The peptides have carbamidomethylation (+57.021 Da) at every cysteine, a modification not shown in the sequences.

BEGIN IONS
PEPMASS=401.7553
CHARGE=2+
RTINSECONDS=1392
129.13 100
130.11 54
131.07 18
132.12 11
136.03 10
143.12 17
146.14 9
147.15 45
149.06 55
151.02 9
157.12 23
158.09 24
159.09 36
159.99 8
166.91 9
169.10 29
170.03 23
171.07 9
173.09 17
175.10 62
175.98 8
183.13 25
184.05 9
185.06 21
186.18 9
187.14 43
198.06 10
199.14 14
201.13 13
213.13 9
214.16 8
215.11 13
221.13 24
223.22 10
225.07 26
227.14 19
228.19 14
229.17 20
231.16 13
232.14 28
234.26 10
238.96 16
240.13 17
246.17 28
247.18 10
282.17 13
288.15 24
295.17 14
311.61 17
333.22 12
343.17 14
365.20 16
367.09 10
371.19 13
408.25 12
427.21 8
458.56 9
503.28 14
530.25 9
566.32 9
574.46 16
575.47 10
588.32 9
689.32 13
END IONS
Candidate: TLKVDVK
Est. probability: 70%
Close rivals: none of these (30%)
Observed mass: 801.496 Da
Peak assignments: y1-H2O at 129.13, y1 at 147.15, a2 at 187.14, b2 at 215.11, y2 at 246.17, b3 at 343.17, y5 at 588.32

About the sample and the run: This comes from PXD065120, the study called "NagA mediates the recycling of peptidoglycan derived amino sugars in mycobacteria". The sample was taken from Mycolicibacterium smegmatis. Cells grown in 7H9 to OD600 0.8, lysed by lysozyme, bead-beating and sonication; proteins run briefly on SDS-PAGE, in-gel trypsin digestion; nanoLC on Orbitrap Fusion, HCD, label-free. Recorded for this sample: material: whole cells; medium: Middlebrook 7H9; time: mid-exponential phase (OD600 0.8); genotype: wild type. Digestion: trypsin. Recorded on Orbitrap Fusion. MS2 resolution: low (0.5 m/z tolerance).